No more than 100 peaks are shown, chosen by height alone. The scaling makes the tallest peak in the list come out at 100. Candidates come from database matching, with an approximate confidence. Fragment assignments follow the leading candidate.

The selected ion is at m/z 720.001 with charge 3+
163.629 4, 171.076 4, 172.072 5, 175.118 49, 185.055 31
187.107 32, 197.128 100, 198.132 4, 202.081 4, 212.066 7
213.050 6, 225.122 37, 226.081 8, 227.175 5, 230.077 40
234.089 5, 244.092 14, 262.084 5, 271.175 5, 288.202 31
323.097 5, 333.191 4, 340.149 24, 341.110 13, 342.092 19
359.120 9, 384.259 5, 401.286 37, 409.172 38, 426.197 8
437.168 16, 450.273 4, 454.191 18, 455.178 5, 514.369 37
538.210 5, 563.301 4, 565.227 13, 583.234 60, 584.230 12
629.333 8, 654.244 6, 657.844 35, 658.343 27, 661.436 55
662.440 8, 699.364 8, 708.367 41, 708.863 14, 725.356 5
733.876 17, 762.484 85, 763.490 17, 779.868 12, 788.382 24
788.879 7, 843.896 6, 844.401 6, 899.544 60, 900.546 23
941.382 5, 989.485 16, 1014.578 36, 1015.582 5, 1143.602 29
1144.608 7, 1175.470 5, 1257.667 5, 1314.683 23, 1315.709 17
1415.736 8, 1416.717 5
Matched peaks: y1+ +R at 175.118, y2+ +L at 288.202, y3+ +I at 401.286, y4+ +L at 514.369, y5+ +F at 661.436, y6+ +T at 762.484, y7+ +H at 899.544, y7++ at 450.273, y8+ +D at 1014.578, y9+ +E at 1143.602, y10+ +N at 1257.667, y10++ at 629.333, y11+ +G at 1314.683, y11++ at 657.844, y12+ +T at 1415.736, y12++ at 708.367, y13++ +C(cam) at 788.382, b2+ +(pyro)-QI at 225.122, b3+ +D at 340.149, b4+ +N at 454.191, b5+ +E at 583.234, y2-NH3+ at 271.175, y3-NH3+ at 384.259, y9-H2O++ at 563.301, y12-H2O++ at 699.364, y13-NH3++ at 779.868, y14-H2O++ at 843.896, b4-NH3+ at 437.168, b5-H2O+ at 565.227, a2+ at 197.128, a4+ at 426.197, internal GN at 172.072, internal DN-CO at 202.081, internal NE-H2O at 226.081, internal LI at 227.175, internal DN at 230.077, internal C(cam)T-CO at 234.089, internal NE at 244.092, internal C(cam)T at 262.084, internal DNE-H2O at 341.110, internal DNE at 359.120, a2+ iso1 at 198.132, y11++ iso1 at 658.343, y5+ iso1 at 662.440, y12++ iso1 at 708.863, y6+ iso1 at 763.490, y13++ iso1 at 788.879, y14-H2O++ iso1 at 844.401, y7+ iso1 at 900.546, y8+ iso1 at 1015.582, y9+ iso1 at 1144.608
Best match: (pyro)-QIDNEC(cam)TGNEDHTFLILR
Estimated confidence: 99%
Modified residues: cyclisation to pyroglutamate on the N-terminus and carbamidomethylation on C6
Chemical formula: C91H140N26O33S
Calculated monoisotopic mass: 2156.9797 Da
Matched intensity: 82%
Bond coverage: 16 of 17
Neutral mass: 2156.981 Da
Order not shown by the fragments: Q1-I2

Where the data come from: The protease used was trypsin. Data acquired on Q Exactive Plus.